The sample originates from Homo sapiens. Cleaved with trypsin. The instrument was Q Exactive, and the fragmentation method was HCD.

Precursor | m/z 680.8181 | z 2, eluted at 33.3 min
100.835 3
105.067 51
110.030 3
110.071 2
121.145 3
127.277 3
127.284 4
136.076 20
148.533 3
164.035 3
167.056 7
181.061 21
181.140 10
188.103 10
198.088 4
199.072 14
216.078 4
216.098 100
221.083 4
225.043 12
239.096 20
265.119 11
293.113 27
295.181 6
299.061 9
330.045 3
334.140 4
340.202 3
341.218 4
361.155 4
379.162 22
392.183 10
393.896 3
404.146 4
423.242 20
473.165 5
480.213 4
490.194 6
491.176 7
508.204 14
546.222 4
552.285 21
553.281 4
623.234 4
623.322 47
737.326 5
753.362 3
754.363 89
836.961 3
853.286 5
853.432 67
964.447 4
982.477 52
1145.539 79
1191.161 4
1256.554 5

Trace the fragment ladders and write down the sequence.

For precursor m/z 680.8181 and charge 2+: neutral mass 1359.622 Da.

With water plus a proton (19.018) as the starting point, the y ladder from the C-terminus reads:
y1 181.140: +162.122 = R(+6.02)
y2 295.181: +114.041 = N
y3 423.242: +128.061 = Q
y4 552.285: +129.043 = E
y5 623.322: +71.037 = A
y6 754.363: +131.041 = M
y7 853.432: +99.069 = V
y8 982.477: +129.045 = E
y9 1145.539: +163.062 = Y
MH+ minus the last y ion: 215.09 = possibly N + T, or Q + S

b ions read from the N-terminal end; the starting point is a proton (1.007):
b2 216.098: +215.091 = possibly N + T, or Q + S
b3 379.162: +163.064 = Y
b4 508.204: +129.042 = E

The steps fix [215.091 Da]YEVMAEQNR(+6.02), where a mass stands for residues that they leave open.

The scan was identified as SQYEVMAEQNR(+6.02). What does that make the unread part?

SQ accounts for the 215.091 gap (calc. 215.091).
Calculated mass 1359.618 Da; observed 1359.622 Da.

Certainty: 0.99
Peak assignments:
imm. Y	136.076
y1+	181.140
a2+	188.103
b2-H2O+	198.088
b2-NH3+	199.072
b2+	216.098
int(YE-CO)	265.119
int(YE)	293.113
y2+	295.181
b3-H2O+	361.155
b3+	379.162
int(YEV)	392.183
y3+	423.242
a4+	480.213
b4-H2O+	490.194
b4-NH3+	491.176
b4+	508.204
y4+	552.285
y5+	623.322
y6+	754.363
y7+	853.432
y8+	982.477
y9+	1145.539